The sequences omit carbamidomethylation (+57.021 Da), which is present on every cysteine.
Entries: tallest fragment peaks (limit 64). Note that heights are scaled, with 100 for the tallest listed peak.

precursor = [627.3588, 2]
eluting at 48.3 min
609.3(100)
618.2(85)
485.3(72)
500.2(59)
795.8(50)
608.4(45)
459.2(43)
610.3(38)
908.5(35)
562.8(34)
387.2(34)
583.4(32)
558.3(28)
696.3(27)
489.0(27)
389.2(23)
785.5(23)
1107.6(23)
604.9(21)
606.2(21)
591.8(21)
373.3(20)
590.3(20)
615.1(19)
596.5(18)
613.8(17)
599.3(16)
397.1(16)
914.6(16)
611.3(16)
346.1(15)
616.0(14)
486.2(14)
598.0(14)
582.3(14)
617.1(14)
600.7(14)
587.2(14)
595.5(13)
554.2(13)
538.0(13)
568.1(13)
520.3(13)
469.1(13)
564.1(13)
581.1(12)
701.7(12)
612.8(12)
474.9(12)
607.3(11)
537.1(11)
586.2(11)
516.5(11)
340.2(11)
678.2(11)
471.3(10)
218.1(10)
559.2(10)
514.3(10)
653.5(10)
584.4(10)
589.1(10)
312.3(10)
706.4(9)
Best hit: (+27.99)-TPLENLVLQAK
Chance of being right: 90%
Chemical formula: C56H96N14O18; Precursor error: +0.3 ppm; Explained intensity: 30%; Backbone bonds with an ion: 9 of 10; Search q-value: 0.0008; Taxon: Homo sapiens; Order taken from the database: P2-L3
Explained peaks: 218.1: y2, 346.1: y3, 459.2: y4, 558.3: y5, 785.5: y7, 914.6: y8, 562.8: y10++, 340.2: b3, 469.1: b4, 583.4: b5, 696.3: b6, 908.5: b8, 1107.6: b10, 312.3: a3, 618.2: parent-H2O++, 559.2: y5 M+1, 584.4: b5 M+1

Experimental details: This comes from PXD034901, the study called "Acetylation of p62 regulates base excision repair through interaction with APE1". In terms of species, the sample is from Homo sapiens. The sample: material: cells; genotype: Flag-p62 K264Q (acetylation-mimic) expression; treatment: pull-down bait Flag-p62-K264Q; extract: Flag-M2 affinity purification. The protease used was trypsin. MS/MS on LTQ Orbitrap Elite, fragmentation by CID. The fragment scans are low resolution (about ±0.5 m/z).